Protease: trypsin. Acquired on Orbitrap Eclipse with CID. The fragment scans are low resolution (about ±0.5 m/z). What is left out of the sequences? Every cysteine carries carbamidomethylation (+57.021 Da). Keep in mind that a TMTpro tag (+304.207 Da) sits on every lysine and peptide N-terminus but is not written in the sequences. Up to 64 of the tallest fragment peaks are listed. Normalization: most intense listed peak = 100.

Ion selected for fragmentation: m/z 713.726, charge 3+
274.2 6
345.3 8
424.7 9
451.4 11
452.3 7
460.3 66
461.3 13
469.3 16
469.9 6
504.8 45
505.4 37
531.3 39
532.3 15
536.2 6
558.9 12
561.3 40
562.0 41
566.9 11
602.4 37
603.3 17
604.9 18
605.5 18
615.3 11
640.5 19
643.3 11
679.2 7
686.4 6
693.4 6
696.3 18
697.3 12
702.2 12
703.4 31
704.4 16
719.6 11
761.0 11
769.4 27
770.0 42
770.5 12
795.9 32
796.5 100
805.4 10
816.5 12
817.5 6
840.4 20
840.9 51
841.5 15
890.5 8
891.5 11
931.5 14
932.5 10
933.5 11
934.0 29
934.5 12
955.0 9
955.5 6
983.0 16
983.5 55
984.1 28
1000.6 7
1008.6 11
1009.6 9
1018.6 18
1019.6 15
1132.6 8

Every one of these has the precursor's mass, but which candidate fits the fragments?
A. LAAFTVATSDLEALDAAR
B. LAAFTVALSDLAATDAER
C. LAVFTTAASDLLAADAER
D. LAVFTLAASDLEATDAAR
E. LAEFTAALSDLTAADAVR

Answer: E

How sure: 99%
Peak identities: 274.2 (y2); 345.3 (y3); 460.3 (y4); 461.3 (y4 isotope); 504.8 (b7 2+); 531.3 (y5); 532.3 (y5 isotope); 602.4 (y6); 603.3 (y6 isotope); 604.9 (b9 2+); 686.4 (y7-NH3); 703.4 (y7); 704.4 (y7 isotope); 769.4 (b12 2+); 795.9 (b13-H2O 2+); 816.5 (y8); 817.5 (y8 isotope); 840.9 (b14 2+); 931.5 (y9); 932.5 (y9 isotope); 933.5 (b16 2+); 983.5 (b17 2+); 1000.6 (y10-H2O); 1008.6 (b7); 1018.6 (y10); 1019.6 (y10 isotope)